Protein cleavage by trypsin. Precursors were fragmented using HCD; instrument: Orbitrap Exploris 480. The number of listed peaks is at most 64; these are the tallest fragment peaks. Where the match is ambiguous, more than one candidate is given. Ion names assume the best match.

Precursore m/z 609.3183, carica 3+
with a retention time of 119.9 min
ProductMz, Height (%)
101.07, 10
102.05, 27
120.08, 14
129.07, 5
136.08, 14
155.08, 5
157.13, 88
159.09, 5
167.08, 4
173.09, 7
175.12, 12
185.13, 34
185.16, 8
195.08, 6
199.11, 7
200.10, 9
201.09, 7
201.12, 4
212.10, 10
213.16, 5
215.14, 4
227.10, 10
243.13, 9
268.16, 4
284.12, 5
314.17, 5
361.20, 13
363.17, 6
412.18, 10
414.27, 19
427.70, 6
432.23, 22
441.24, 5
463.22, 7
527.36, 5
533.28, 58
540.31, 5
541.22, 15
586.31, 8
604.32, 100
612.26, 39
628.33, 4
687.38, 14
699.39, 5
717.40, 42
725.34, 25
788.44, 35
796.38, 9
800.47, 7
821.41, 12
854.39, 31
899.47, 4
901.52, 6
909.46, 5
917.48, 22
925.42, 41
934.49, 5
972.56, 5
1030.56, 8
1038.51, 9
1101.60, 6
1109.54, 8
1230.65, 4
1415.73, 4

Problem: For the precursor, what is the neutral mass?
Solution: The m/z less the proton mass (1.00728), all multiplied by 3, is 1824.933 Da.

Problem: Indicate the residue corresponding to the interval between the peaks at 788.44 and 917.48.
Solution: Taking the difference yields 129.04, in agreement with glutamate (E), residue mass 129.04.

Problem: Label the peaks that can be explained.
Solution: y1 = 175.12 | y2 = 361.20 | y3 = 432.23 | y4 = 533.28 | y5 = 604.32 | y6 = 717.40 | y7 = 788.44 | y8 = 917.48 | y9 = 1030.56 | y10 = 1101.60 | y11 = 1230.65 | y13 = 1415.73 | y15^2 = 821.41 | b2 = 185.13 | b7 = 725.34 | b8 = 796.38 | b9 = 909.46 | b10 = 1038.51 | b11 = 1109.54 | y5-H2O = 586.31 | y6-H2O = 699.39 | y8-H2O = 899.47 | a2 = 157.13 | int. AT-H2O = 155.08 | int. AT = 173.09 | int. PE-CO = 199.11 | int. EA = 201.09 | int. LE-CO = 215.14 | int. PE = 227.10 | int. LE = 243.13 | int. PEG = 284.12 | int. EAL = 314.17 | int. PEGQ = 412.18 | int. PEGQE = 541.22 | int. PEGQEA = 612.26 | immonium Q = 101.07 | immonium E = 102.05 | immonium W = 159.09

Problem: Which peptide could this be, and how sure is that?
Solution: AIPEGQEALEAIATAWR (prob. 99%)
Probable second peptide in the scan: GAAQIVIAEATIC(cam)LPLGK, 3+, precursor 609.01. Ions: b2 = 129.07 | b3 = 200.10 | y4 = 414.27 | b5 = 441.24 | y5 = 527.36 | b6 = 540.31 | y6 = 687.38 | y7 = 800.47 | y8 = 901.52 | y9 = 972.56